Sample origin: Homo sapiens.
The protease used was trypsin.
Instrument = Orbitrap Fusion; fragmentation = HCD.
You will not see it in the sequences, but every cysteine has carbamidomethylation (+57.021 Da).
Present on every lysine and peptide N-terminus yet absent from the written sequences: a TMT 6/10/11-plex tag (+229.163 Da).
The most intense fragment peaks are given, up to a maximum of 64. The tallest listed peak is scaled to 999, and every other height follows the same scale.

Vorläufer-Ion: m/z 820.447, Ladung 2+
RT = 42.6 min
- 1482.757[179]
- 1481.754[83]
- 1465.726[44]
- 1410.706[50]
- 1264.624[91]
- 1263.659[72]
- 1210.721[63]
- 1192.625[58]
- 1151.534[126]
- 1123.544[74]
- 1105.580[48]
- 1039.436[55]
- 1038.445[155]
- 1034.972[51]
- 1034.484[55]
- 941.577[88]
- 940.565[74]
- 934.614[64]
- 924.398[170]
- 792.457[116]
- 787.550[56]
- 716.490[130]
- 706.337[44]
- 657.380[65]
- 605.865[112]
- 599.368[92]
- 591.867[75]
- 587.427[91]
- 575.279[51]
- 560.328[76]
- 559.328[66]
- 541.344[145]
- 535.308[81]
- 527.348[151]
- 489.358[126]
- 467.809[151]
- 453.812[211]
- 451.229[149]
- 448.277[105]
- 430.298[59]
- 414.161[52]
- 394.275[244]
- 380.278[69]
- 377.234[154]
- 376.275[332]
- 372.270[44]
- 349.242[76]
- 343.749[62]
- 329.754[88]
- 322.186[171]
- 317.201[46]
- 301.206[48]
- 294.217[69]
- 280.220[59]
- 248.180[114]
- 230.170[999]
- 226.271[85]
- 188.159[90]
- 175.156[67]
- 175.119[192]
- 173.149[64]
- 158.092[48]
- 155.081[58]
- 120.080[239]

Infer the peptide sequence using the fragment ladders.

The neutral mass of the precursor (m/z 820.447, 2+) is 1638.879 Da.

The y series goes from the C-terminus, and its starting value is water plus a proton (19.018):
y1 376.275: +357.257 = K(+229.16)
y2 489.358: +113.083 = L/I
y4 716.490: +227.132 = a gap that fits A + R, or L/I + N, or Q + V (order open)
y 1105.580: +389.090 = a gap that this step does not resolve
y 1192.625: +87.045 = S
y 1263.659: +71.034 = A
From the last y ion up to MH+: 376.23 = F with the terminal +229.16

Take a proton (1.007) as the start and read the b series from the N-terminus:
b1 377.234: +376.227 = F with the terminal +229.16
b2 448.277: +71.043 = A
b3 535.308: +87.031 = S
b 924.398: +389.090 = a gap that this step does not resolve
b 1038.445: +114.047 = N
b 1151.534: +113.089 = L/I
b 1264.624: +113.090 = L/I
Last b ion to whole peptide (MH+, less water): 357.25 = K(+229.16)

Reading, N- to C-terminus: FAS{389.090}NLLK (unresolved stretches are given as masses). Mass does not tell L from I, so L stands for either.

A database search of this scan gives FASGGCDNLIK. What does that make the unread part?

GGC(cam)D weighs 389.101, for the gap of 389.090.
Its calculated mass is 1638.881 Da, and the precursor gives 1638.879.

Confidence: near certain
Marked peaks:
120.080  imm F
230.170  tag ion
349.242  a1
376.275  y1
377.234  b1
448.277  b2
489.358  y2
535.308  b3
716.490  y4
924.398  b7
1038.445  b8
1105.580  y8
1123.544  a9
1151.534  b9
1192.625  y9
1263.659  y10
1264.624  b10